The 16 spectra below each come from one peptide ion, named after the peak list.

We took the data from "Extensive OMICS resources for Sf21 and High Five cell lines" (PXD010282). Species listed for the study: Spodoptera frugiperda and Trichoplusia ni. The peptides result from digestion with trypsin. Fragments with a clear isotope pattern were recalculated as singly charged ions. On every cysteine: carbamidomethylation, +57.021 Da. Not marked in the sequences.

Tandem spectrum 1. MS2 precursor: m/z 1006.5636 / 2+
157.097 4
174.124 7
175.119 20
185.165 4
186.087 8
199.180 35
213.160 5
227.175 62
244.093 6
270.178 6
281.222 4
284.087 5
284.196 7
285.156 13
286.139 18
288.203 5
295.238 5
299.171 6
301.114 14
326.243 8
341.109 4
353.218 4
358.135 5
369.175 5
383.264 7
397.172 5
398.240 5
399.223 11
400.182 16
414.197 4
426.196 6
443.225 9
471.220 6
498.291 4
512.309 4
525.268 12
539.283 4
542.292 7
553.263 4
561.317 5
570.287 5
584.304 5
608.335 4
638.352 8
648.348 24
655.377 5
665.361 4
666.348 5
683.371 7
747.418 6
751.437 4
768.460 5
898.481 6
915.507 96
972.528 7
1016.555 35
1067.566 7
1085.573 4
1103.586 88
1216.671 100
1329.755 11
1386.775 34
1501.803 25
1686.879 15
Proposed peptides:
1. LLVGQDGILSTPAVSCIIR: 99%
Molecular formula: C88H154N24O27S; Bond coverage: 15 of 18; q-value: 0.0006
Annotation: 1216.671 y11, 915.507 y8, 1103.586 y10, 227.175 b2, 199.180 a2, 1016.555 y9, 1386.775 y13, 1501.803 y14, 648.348 y5, 175.119 y1, 286.139 internal-DGI, 400.182 internal-VGQD, 1686.879 y16, 301.114 internal-GQD, 285.156 internal-VGQ, 399.223 internal-DGIL, 1329.755 y12, 186.087 internal-GQ, 326.243 b3, 683.371 b7, 383.264 b4, 284.196 internal-GIL, 270.178 internal-LVG, 244.093 internal-QD, 747.418 y6, 898.481 y8-NH3, 288.203 y2, 666.348 b7-NH3, 398.240 internal-LVGQ, 561.317 y4, 213.160 internal-LV, 655.377 a7, 358.135 internal-GQDG, 414.197 internal-QDGI, 157.097 internal-VG, 1085.573 y10-H2O, 608.335 b6-H2O, 185.165 internal-LV-CO, 665.361 b7-H2O

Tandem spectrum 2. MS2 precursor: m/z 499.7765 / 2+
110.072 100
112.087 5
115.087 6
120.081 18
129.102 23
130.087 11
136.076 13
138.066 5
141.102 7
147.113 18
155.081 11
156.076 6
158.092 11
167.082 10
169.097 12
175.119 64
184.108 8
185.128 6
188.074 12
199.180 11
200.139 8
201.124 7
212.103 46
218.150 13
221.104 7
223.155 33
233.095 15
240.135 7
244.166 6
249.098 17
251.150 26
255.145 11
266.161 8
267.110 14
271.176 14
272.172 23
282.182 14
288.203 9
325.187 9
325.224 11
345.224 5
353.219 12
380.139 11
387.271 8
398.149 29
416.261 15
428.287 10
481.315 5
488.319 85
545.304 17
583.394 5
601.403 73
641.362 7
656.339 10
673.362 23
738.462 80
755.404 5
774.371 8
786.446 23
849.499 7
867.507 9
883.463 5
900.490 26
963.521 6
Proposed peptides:
1. MEHITVIR: 99%
Molecular formula: C43H75N13O12S; Bond coverage: 7 of 7; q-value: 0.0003
Annotation: 110.072 imm(H), 488.319 y4, 738.462 y6, 601.403 y5, 175.119 y1, 223.155 internal-HI-CO, 398.149 b3, 251.150 internal-HI, 249.098 internal-EH-H2O, 233.095 a2, 267.110 internal-EH, 271.176 y2-NH3, 158.092 y1-NH3, 380.139 b3-H2O, 867.507 y7, 288.203 y2, 387.271 y3, 201.124 internal-TV, 849.499 y7-H2O, 112.087 imm(R-NH3), 583.394 y5-H2O

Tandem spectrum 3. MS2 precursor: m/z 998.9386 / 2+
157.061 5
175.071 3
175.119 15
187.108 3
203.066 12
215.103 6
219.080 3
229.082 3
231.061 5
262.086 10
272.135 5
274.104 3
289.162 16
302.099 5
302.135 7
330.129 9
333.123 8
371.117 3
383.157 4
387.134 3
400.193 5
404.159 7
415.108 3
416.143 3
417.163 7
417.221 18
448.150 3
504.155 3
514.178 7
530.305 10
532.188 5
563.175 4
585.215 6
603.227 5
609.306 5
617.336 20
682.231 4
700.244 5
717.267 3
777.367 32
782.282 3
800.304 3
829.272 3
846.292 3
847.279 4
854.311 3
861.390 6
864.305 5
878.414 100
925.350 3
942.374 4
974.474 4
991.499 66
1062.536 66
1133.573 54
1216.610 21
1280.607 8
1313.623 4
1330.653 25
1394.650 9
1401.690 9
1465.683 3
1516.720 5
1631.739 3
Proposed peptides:
1. SDVDDANM[Oxidation]AAITCSLQNR: 99%
Molecular formula: C77H129N25O33S2; Bond coverage: 16 of 17; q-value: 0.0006
Annotation: 878.414 y7, 991.499 y8, 1062.536 y9, 1133.573 y10, 777.367 y6, 1330.653 y12-CH4SO, 1216.610 y11-CH4SO, 617.336 y5, 417.221 y3, 289.162 y2, 175.119 y1, 203.066 b2, 530.305 y4, 262.086 internal-NM[Oxidation], 1394.650 y12, 330.129 internal-DVD, 1401.690 y13-CH4SO, 1280.607 y11, 333.123 internal-ANM[Oxidation], 514.178 b5-H2O, 302.135 b3, 404.159 internal-ANM[Oxidation]A, 417.163 b4, 585.215 b6-H2O, 215.103 internal-DV, 861.390 y7-NH3, 603.227 b6, 864.305 b8, 532.188 b5, 272.135 y2-NH3, 400.193 y3-NH3, 1516.720 y14-CH4SO, 700.244 b7-NH3, 231.061 internal-DD, 302.099 internal-DDA, 942.374 b10-CH4SO, 847.279 b8-NH3, 974.474 y8-NH3, 717.267 b7, 800.304 b8-CH4SO, 1631.739 y15-CH4SO, 175.071 a2, 846.292 b8-H2O, 448.150 internal-DANM[Oxidation], 1465.683 y13, 187.108 internal-DV-CO, 219.080 internal-M[Oxidation]A, 416.143 internal-DDAN

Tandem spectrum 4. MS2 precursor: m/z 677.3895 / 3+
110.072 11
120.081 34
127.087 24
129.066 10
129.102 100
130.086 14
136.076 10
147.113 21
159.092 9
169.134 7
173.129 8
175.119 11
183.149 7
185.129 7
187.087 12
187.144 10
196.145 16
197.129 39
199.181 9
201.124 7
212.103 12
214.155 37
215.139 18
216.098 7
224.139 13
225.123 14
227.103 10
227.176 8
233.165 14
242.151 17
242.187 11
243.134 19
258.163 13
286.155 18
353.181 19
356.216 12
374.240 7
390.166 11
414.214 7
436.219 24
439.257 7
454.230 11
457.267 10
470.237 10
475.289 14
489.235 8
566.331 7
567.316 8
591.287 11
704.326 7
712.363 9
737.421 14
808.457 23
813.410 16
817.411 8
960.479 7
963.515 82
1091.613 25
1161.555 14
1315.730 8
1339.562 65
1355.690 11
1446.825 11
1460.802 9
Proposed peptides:
1. QLQTLLEIKPEYVTNIK: 99%
Molecular formula: C93H156N22O28; Bond coverage: 8 of 16; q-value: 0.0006
Annotation: 129.102 y1-H2O, 963.515 y8, 214.155 a2, 1091.613 y9, 808.457 b7-H2O, 147.113 y1, 353.181 b3-NH3, 242.151 b2, 225.123 b2-NH3, 475.289 y4, 130.086 y1-NH3, 737.421 y6, 224.139 b2-H2O, 356.216 internal-LLE, 242.187 y2-H2O, 1446.825 y12, 390.166 internal-PEY, 454.230 b4-NH3, 457.267 internal-TLLE, 136.076 imm(Y), 567.316 b5-NH3, 489.235 internal-PEYV, 1315.730 y11-H2O, 704.326 internal-PEYVTN, 566.331 b5-H2O, 374.240 y3

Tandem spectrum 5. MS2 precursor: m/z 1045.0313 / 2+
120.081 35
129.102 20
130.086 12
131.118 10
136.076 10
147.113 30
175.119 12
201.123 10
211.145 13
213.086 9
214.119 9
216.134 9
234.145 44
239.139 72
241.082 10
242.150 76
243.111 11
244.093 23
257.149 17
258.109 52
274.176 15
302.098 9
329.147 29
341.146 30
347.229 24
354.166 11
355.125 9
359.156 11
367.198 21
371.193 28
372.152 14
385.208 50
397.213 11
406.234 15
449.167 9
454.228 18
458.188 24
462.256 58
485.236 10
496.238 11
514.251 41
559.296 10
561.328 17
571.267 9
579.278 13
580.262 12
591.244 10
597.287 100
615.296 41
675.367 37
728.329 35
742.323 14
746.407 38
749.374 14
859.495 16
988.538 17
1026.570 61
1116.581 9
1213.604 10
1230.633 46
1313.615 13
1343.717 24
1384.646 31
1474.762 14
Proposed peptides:
1. [Acetyl]-TLQETMINQELANVDLSK: 99%
Molecular formula: C88H149N23O33S; Bond coverage: 16 of 17; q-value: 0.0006; Protein: WASH complex subunit 3 isoform X1 (LOC113497180, A0A7E5VVM7)
Annotation: 597.287 b5-H2O, 242.150 internal-LQ, 239.139 b2-H2O, 462.256 y4, 258.109 internal-QE, 385.208 b3, 1230.633 y11, 234.145 y2, 514.251 b4, 615.296 b5, 746.407 y7, 675.367 y6, 728.329 b6-H2O, 147.113 y1, 341.146 internal-QET-H2O, 329.147 internal-NVD, 371.193 internal-LQE, 1343.717 y12, 347.229 y3, 367.198 b3-H2O, 129.102 y1-H2O, 561.328 y5, 988.538 y9, 257.149 b2, 859.495 y8, 1474.762 y13, 372.152 internal-NQE, 130.086 y1-NH3, 243.111 internal-NQ, 359.156 internal-QET, 496.238 b4-H2O, 1213.604 y11-NH3, 201.123 internal-LS, 485.236 internal-INQE, 214.119 internal-NV, 216.134 y2-H2O, 1116.581 y10

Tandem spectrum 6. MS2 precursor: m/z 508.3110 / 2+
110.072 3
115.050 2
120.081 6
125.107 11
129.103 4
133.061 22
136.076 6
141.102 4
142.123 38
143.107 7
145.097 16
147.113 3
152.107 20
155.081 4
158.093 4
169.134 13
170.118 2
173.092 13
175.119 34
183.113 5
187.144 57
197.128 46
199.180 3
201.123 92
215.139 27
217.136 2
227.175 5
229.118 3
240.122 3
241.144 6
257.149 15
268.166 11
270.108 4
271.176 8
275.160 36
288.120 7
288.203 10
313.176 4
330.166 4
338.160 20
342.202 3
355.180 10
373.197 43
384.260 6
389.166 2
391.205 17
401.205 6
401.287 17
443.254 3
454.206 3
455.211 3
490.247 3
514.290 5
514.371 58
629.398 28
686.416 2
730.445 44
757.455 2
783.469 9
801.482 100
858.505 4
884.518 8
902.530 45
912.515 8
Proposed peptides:
1. LTATDILLR: 99%
Molecular formula: C45H82N12O14; Bond coverage: 8 of 8; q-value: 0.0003
Annotation: 801.482 y7, 201.123 internal-DI-CO, 514.371 y4, 187.144 a2, 197.128 b2-H2O, 902.530 y8, 730.445 y6, 175.119 y1, 629.398 y5, 215.139 b2, 401.287 y3, 145.097 internal-TA-CO, 173.092 internal-TA, 268.166 b3-H2O, 288.203 y2, 783.469 y7-H2O, 271.176 y2-NH3, 884.518 y8-H2O, 288.120 internal-ATD, 401.205 internal-ATDI, 384.260 y3-NH3, 227.175 internal-IL, 330.166 internal-TDI, 155.081 internal-TA-H2O, 158.093 y1-NH3, 270.108 internal-ATD-H2O, 199.180 internal-IL-CO, 443.254 y8-NH3++, 342.202 internal-DIL, 229.118 internal-DI, 389.166 internal-TATD

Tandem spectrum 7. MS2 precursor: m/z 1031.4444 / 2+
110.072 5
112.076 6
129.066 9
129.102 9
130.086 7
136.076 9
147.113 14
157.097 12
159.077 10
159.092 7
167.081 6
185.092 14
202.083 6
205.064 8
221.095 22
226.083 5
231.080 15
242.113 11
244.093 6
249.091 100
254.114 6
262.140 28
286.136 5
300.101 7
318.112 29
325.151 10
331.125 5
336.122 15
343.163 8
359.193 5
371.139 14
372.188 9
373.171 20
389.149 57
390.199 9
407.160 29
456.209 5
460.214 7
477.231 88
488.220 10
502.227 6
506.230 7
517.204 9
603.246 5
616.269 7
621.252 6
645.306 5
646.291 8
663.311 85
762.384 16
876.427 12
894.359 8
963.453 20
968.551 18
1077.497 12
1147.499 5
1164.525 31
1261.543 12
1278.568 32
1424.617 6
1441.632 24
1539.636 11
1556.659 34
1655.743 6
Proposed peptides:
1. M[Oxidation]TSAVDYNSNSNVWSQDK: 99%
Molecular formula: C85H128N24O34S; Bond coverage: 16 of 17; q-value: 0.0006
Annotation: 249.091 b2, 477.231 y4, 663.311 y5, 389.149 b4-H2O, 1556.659 y13, 1278.568 y11, 1164.525 y10, 318.112 b3-H2O, 407.160 b4, 262.140 y2, 1441.632 y12, 221.095 a2, 373.171 y3-NH3, 963.453 y8, 762.384 y6, 336.122 b3, 231.080 b2-H2O, 147.113 y1, 185.092 b2-CH4SO, 876.427 y7, 1261.543 y11-NH3, 1077.497 y9, 1539.636 y13-NH3, 159.077 internal-SA, 488.220 b5-H2O, 136.076 imm(Y), 390.199 y3, 129.102 y1-H2O, 517.204 internal-WSQD, 372.188 y3-H2O, 646.291 y5-NH3, 343.163 b4-CH4SO, 506.230 b5, 159.092 imm(W), 130.086 y1-NH3, 1655.743 y14, 621.252 b6, 244.093 internal-QD, 1424.617 y12-NH3, 202.083 internal-NS, 603.246 b6-H2O, 645.306 y5-H2O, 331.125 internal-SQD, 1147.499 y10-NH3, 359.193 internal-TSAV

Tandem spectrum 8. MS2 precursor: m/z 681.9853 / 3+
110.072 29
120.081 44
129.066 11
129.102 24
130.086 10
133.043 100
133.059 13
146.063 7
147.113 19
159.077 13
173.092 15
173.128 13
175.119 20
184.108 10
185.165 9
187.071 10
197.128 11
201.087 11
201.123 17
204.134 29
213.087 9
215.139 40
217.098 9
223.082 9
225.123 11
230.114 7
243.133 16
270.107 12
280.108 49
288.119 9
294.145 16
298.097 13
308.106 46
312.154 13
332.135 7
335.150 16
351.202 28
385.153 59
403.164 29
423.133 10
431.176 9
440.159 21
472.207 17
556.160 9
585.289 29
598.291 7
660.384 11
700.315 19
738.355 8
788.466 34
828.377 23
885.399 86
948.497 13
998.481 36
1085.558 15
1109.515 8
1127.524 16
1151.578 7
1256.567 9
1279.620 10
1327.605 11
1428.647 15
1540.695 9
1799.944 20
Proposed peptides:
1. AGTGETVTAEELGGADLHCR: 99%
Molecular formula: C82H134N26O33S; Bond coverage: 14 of 19; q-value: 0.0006
Annotation: 133.043 imm(C(cam)), 885.399 y8, 998.481 y9, 110.072 imm(H), 585.289 y4, 828.377 y7, 175.119 y1, 700.315 y5, 472.207 y3, 1127.524 y10, 335.150 y2, 1428.647 y13, 270.107 internal-TGE-H2O, 1327.605 y12, 129.066 b2, 288.119 internal-TGE, 1256.567 y11, 431.176 internal-TAEE, 1109.515 y10-H2O, 230.114 b3

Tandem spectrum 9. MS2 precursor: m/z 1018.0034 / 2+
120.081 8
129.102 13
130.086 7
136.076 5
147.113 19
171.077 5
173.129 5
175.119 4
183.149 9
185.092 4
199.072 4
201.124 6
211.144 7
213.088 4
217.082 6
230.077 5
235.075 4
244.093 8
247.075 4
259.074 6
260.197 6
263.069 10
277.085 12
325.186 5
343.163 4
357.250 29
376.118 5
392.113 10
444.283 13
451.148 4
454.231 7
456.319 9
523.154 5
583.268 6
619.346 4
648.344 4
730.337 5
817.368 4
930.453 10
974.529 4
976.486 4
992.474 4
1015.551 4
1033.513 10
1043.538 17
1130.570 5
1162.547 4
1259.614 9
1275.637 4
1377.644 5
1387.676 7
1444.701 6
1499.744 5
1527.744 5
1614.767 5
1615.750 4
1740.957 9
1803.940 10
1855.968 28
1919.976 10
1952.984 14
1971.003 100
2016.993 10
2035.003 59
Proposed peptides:
1. DDRETLSLLSEQGM[Oxidation]SPLK: 99%
Molecular formula: C84H143N23O33S; Bond coverage: 13 of 17; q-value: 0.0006; Protein: Ras-related C3 botulinum toxin substrate 1 (LOC118269867, A0A2H1VTX6)
Annotation: 2035.003 precursor, 357.250 y3, 1855.968 y17-CH4SO, 147.113 y1, 1043.538 b9, 129.102 y1-H2O, 444.283 y4, 930.453 b8, 1919.976 y17, 1740.957 y16-CH4SO, 1259.614 b11, 130.086 y1-NH3, 1387.676 b12, 1444.701 b13, 260.197 y2, 730.337 b6, 1130.570 b10, 1614.767 b15-CH4SO, 817.368 b7, 992.474 y9, 648.344 y6

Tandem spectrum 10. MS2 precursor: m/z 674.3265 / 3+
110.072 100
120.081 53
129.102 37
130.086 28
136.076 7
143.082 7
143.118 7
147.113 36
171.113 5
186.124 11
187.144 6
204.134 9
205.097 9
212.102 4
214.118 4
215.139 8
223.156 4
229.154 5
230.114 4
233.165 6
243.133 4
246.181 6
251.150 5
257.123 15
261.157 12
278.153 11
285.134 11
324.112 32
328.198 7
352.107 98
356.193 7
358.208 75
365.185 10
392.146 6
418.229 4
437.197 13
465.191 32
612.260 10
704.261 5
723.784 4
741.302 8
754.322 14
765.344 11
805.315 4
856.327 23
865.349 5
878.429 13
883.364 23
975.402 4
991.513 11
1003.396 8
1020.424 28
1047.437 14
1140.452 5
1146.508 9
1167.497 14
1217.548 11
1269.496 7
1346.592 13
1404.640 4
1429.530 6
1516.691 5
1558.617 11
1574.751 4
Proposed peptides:
1. FGIEAVTLEGRDEMDPGGK: 90%
Molecular formula: C86H137N23O31S; Bond coverage: 7 of 18; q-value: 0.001
Annotation: 358.208 y4, 120.081 imm(F), 129.102 y1-H2O, 147.113 y1, 130.086 y1-NH3, 261.157 y3, 186.124 y2-H2O, 205.097 b2, 204.134 y2, 212.102 internal-PGG, 1404.640 y13, 1574.751 y15

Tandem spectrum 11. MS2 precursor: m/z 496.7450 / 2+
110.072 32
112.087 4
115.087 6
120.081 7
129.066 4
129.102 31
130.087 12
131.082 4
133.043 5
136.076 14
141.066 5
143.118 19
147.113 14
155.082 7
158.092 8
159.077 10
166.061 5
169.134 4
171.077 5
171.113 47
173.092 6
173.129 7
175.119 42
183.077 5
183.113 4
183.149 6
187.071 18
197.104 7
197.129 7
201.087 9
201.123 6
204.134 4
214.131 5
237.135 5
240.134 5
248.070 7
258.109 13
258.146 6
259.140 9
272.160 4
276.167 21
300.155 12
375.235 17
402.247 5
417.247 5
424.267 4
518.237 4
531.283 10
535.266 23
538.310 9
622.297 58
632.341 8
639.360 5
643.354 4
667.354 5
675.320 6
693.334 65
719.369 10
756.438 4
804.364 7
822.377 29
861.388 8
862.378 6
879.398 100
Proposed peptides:
1. LGEASCVTR: 99%
Molecular formula: C39H69N13O15S; Bond coverage: 8 of 8; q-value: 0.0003
Annotation: 879.398 y8, 693.334 y6, 622.297 y5, 171.113 b2, 175.119 y1, 822.377 y7, 535.266 y4, 276.167 y2, 143.118 a2, 187.071 internal-GE, 375.235 y3, 258.109 internal-GEA, 300.155 b3, 159.077 internal-AS, 201.087 internal-EA, 259.140 y2-NH3, 158.092 y1-NH3, 861.388 y8-H2O, 173.129 internal-VT-CO, 804.364 y7-H2O, 248.070 internal-SC, 675.320 y6-H2O, 173.092 internal-EA-CO, 201.123 internal-VT, 862.378 y8-NH3, 183.077 internal-EA-H2O, 141.066 internal-AS-H2O, 133.043 imm(C(cam)), 112.087 imm(R-NH3), 131.082 internal-AS-CO, 518.237 y4-NH3, 183.113 internal-VT-H2O, 272.160 a3

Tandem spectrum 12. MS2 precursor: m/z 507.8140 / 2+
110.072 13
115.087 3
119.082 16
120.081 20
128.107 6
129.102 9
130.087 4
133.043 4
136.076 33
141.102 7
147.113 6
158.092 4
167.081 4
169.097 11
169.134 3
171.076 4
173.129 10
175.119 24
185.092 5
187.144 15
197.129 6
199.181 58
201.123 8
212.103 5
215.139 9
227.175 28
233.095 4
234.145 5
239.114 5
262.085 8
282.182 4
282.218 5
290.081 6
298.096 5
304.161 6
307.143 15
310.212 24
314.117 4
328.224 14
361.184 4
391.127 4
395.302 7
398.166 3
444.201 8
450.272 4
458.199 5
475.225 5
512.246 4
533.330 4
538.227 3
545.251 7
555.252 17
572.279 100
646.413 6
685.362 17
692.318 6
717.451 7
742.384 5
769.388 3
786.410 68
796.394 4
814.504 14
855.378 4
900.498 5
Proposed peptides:
1. VTPAISVISK: 90%
Molecular formula: C46H83N11O14; Bond coverage: 6 of 9; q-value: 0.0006
Annotation: 814.504 y8, 173.129 a2, 129.102 y1-H2O, 201.123 b2, 717.451 y7, 646.413 y6, 147.113 y1, 234.145 y2, 533.330 y5, 130.087 y1-NH3

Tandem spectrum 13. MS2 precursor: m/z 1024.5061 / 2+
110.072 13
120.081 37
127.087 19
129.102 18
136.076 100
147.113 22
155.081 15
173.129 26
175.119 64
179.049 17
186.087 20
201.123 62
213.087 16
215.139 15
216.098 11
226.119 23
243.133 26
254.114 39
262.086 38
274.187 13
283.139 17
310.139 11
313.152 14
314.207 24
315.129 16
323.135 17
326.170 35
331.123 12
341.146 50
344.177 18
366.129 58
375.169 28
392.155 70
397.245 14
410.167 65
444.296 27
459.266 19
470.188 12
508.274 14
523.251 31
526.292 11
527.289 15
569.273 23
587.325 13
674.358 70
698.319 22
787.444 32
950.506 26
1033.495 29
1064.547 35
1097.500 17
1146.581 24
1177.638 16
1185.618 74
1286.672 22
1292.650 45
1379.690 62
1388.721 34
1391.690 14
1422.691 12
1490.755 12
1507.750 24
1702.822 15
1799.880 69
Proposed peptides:
1. TFPPDVNFLQLEDDELR: 90%
Molecular formula: C92H138N22O31; Bond coverage: 5 of 16; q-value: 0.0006
Annotation: 1799.880 y15, 175.119 y1, 120.081 imm(F), 1702.822 y14, 1391.690 y11, 1490.755 y12

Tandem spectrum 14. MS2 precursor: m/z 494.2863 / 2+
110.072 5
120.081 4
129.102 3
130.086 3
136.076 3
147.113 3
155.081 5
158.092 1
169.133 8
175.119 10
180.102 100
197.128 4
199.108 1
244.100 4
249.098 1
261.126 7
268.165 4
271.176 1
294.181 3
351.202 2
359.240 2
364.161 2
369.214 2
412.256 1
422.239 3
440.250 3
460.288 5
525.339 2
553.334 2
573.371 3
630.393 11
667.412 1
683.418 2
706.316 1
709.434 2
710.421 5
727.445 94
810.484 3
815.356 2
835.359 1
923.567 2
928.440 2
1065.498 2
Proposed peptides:
1. LM[Oxidation]PGLTALR: 99%
Molecular formula: C43H78N12O12S; Bond coverage: 6 of 8; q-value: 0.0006
Annotation: 727.445 y7, 630.393 y6, 175.119 y1, 261.126 b2, 460.288 y4, 155.081 internal-PG, 710.421 y7-NH3, 197.128 b2-CH4SO, 268.165 internal-PGL, 573.371 y5, 440.250 internal-PGLTA, 294.181 b3-CH4SO, 810.484 y8-CH4SO, 359.240 y3, 709.434 y7-H2O, 351.202 b4-CH4SO, 369.214 internal-PGLT, 553.334 internal-PGLTAL, 271.176 y2-NH3, 158.092 y1-NH3

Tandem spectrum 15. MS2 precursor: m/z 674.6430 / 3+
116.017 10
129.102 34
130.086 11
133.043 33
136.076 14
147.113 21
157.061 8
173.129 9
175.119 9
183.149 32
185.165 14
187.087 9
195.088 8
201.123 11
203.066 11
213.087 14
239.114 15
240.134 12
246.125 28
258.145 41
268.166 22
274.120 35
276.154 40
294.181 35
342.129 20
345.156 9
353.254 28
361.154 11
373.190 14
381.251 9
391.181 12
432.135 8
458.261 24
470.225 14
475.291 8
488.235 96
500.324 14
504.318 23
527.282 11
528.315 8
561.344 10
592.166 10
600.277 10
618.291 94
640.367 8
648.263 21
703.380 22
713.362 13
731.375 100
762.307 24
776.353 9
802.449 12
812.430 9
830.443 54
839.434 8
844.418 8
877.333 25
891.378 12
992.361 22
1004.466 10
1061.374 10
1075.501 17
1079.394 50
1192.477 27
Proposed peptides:
1. KETVCIVLSDDNCPDEK: 99%
Molecular formula: C82H136N22O33S2; Bond coverage: 14 of 16; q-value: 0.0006
Annotation: 731.375 b6, 488.235 y4, 618.291 b5, 830.443 b7, 1079.394 y9, 258.145 b2, 276.154 y2, 274.120 internal-CI, 129.102 y1-H2O, 133.043 imm(C(cam)), 246.125 internal-CI-CO, 1192.477 y10, 877.333 y7, 458.261 b4, 762.307 y6, 992.361 y8, 703.380 a6, 648.263 y5, 147.113 y1, 342.129 internal-PDE, 470.225 y4-H2O, 373.190 internal-VCI, 213.087 internal-PD, 713.362 b6-H2O, 802.449 a7, 391.181 y3, 240.134 b2-H2O, 130.086 y1-NH3, 361.154 internal-TVC, 201.123 internal-TV, 203.066 internal-SD, 1061.374 y9-H2O, 600.277 b5-H2O, 187.087 y3-H2O++, 173.129 internal-TV-CO, 812.430 b7-H2O, 432.135 internal-SDDN

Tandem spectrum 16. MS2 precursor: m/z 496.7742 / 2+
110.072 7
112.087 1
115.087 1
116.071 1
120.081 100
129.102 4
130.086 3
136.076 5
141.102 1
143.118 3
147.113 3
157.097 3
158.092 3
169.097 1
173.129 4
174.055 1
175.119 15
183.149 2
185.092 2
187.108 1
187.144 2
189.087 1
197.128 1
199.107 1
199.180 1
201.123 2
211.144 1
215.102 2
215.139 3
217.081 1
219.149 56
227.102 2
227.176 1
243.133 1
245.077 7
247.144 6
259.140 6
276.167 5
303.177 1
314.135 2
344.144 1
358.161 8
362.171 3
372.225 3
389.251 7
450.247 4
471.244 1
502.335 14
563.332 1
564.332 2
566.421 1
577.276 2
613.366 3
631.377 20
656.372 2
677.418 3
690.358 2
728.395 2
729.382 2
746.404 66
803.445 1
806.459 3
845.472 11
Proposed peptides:
1. FVDELLTR: 99%
Molecular formula: C45H73N11O14; Bond coverage: 7 of 7; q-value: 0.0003
Annotation: 120.081 imm(F), 746.404 y6, 219.149 a2, 631.377 y5, 175.119 y1, 502.335 y4, 845.472 y7, 358.161 internal-DEL, 245.077 internal-DE, 389.251 y3, 247.144 b2, 259.140 y2-NH3, 276.167 y2, 372.225 y3-NH3, 158.092 y1-NH3, 215.139 internal-LT, 613.366 y5-H2O, 362.171 b3, 729.382 y6-NH3, 215.102 internal-VD, 187.144 internal-LT-CO, 728.395 y6-H2O, 243.133 internal-EL, 197.128 internal-LT-H2O, 199.180 internal-LL-CO, 187.108 internal-VD-CO, 112.087 imm(R-NH3), 471.244 internal-DELL, 217.081 internal-DE-CO, 344.144 internal-VDE, 227.176 internal-LL